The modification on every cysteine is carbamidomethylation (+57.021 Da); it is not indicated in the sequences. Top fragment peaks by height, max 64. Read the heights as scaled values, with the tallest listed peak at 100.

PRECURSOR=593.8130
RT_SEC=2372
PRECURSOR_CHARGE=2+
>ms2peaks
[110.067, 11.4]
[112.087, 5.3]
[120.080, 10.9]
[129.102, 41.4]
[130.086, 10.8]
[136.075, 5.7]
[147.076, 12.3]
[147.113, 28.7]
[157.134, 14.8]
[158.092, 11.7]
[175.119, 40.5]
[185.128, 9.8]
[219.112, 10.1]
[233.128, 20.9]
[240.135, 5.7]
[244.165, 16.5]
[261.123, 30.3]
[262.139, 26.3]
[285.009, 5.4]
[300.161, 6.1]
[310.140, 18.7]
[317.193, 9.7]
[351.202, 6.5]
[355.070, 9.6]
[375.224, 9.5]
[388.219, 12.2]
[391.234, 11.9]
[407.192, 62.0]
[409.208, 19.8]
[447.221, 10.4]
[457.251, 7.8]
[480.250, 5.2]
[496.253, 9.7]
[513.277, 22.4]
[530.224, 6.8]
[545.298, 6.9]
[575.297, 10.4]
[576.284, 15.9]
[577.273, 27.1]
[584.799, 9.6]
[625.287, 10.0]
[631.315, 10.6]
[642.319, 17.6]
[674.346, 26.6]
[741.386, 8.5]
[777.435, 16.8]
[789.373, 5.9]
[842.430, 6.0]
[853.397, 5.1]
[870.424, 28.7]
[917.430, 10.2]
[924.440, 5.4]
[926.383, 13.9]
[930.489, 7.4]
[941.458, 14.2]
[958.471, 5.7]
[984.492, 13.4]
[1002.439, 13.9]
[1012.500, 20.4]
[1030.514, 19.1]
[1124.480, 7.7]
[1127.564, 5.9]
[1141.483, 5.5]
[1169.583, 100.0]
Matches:
1. RLQDEVEAAR: 0.99
PTMs: none | Calculated mass: 1185.6102 Da | Explained intensity: 29% | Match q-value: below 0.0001
Matched peaks: 175.119 y1+; 870.424 b7+; 674.346 y6+; 513.277 b4+; 1012.500 b9+; 1030.514 y9+; 642.319 b5+; 941.458 b8+; 158.092 y1-NH3+; 917.430 y8+; 625.287 b5-NH3+; 496.253 b4-NH3+; 317.193 y3+; 741.386 b6+; 545.298 y5+; 842.430 a7+; 789.373 y7+; 924.440 b8-NH3+; 112.087 imm(R-NH3); 853.397 b7-NH3+

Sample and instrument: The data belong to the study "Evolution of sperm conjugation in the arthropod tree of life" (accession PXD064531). Conditions of this sample: organism: Cuerna striata; material: spermatostyles (pooled from several males); extract: SDS-PAGE gel slice, in-gel tryptic digest; fraction: gel slice 2. Enzymatic digestion was performed using trypsin. The instrument in this experiment was Orbitrap Fusion Lumos.